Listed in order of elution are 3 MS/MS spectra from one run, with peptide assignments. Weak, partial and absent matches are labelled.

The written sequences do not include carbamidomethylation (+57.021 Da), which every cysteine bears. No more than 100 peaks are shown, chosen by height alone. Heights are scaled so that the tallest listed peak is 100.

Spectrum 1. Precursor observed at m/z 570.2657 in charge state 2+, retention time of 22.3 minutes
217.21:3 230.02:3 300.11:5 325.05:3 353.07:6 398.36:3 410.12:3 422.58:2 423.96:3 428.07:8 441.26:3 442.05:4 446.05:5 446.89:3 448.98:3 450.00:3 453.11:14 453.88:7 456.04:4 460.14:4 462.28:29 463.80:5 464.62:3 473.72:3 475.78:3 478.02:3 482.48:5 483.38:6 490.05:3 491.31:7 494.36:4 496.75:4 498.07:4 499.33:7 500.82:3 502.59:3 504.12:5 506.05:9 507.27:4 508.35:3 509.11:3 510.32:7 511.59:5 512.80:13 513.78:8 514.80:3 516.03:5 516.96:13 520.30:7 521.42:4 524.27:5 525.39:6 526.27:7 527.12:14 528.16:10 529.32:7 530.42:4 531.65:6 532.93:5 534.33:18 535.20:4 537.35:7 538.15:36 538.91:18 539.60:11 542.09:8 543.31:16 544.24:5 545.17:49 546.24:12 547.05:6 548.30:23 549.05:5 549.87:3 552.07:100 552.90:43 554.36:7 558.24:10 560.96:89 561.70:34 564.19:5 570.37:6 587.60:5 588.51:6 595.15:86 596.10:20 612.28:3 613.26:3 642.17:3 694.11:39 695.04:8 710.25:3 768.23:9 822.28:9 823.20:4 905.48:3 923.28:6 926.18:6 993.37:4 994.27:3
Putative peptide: DTTQVPSTM[+31.9898]K
Match probability: 0.90
Next best: nothing close
Bonds covered: 7 of 9
Protein's organism: Escherichia coli
Matched peaks:
498.07	y4
595.15	y5
694.11	y6
822.28	y7
923.28	y8
462.28	y8^2
512.80	y9^2
446.05	b4
545.17	b5
642.17	b6
993.37	b9
453.11	y8-H2O^2
300.11	b3-H2O
428.07	b4-H2O
527.12	b5-H2O
560.96	p-H2O^2
546.24	b5 13C
596.10	y5 13C
695.04	y6 13C
823.20	y7 13C
994.27	b9 13C

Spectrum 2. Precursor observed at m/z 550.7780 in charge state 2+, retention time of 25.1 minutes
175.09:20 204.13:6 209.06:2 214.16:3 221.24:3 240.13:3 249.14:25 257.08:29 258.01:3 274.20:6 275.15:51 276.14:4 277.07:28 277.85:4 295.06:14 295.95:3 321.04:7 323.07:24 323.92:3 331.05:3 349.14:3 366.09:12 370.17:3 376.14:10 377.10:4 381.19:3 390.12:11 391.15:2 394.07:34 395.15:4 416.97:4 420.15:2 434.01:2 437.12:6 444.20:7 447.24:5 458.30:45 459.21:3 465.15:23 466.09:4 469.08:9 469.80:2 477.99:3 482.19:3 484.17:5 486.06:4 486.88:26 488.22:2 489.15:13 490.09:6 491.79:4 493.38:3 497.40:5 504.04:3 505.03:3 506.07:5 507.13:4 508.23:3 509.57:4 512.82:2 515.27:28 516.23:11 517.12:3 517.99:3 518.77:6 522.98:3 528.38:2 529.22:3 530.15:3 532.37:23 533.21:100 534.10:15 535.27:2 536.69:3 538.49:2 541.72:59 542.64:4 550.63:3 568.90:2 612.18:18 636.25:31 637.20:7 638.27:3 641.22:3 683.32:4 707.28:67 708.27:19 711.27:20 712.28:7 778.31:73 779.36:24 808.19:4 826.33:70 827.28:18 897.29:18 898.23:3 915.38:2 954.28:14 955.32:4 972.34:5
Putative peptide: AGGHAAFVDAGK
Match probability: 0.99
Next best: nothing close
Bonds covered: 11 of 11
Protein's organism: Escherichia coli
Matched peaks:
204.13	y2
275.15	y3
390.12	y4
489.15	y5
636.25	y6
707.28	y7
778.31	y8
915.38	y9
458.30	y9^2
972.34	y10
486.88	y10^2
515.27	y11^2
323.07	b4
394.07	b5
465.15	b6
612.18	b7
711.27	b8
826.33	b9
897.29	b10
954.28	b11
257.08	y3-H2O
376.14	b5-H2O
295.06	a4
366.09	a5
541.72	p-H2O^2
377.10	b5-H2O 13C
391.15	y4 13C
395.15	b5 13C
466.09	b6 13C
490.09	y5 13C
637.20	y6 13C
708.27	y7 13C
712.28	b8 13C
779.36	y8 13C
827.28	b9 13C
898.23	b10 13C

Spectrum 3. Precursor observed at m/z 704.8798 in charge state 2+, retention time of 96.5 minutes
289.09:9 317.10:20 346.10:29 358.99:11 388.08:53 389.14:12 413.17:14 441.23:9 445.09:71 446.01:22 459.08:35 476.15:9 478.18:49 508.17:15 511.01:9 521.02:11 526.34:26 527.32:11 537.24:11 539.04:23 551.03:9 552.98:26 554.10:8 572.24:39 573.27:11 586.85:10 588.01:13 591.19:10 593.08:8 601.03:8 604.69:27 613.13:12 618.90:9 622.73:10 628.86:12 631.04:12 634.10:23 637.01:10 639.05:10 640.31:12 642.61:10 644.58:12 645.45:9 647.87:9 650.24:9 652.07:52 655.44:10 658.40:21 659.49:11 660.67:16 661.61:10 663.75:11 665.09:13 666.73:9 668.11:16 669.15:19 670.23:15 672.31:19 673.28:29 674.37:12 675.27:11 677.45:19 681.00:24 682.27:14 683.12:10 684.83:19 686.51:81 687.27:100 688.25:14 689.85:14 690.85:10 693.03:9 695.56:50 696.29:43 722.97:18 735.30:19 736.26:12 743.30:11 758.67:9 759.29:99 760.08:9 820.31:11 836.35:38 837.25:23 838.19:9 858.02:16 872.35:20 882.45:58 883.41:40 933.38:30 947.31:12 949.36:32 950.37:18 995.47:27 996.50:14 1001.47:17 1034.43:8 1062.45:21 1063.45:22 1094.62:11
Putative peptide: TDELITYLIGNR picked at isotope +1
Match probability: 0.60
Next best: nothing close
Matched peaks:
289.09	y2
735.30	y6
836.35	y7
673.28	b6
346.10	y3 or b3
459.08	b4 or y4
572.24	y5 or b5
949.36	y8 or b8
1062.45	b9 or y9
695.56	p-H2O^2
696.29	p-NH3^2
674.37	b6 13C
736.26	y6 13C
837.25	y7 13C

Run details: Species sampled: Escherichia coli. Experimental condition: method: C18 nanoLC, Orbitrap Fusion Lumos, positive mode, DDA CID. Proteolysis was carried out with trypsin. Fragmentation = CID. MS2 resolution: low (0.5 m/z tolerance).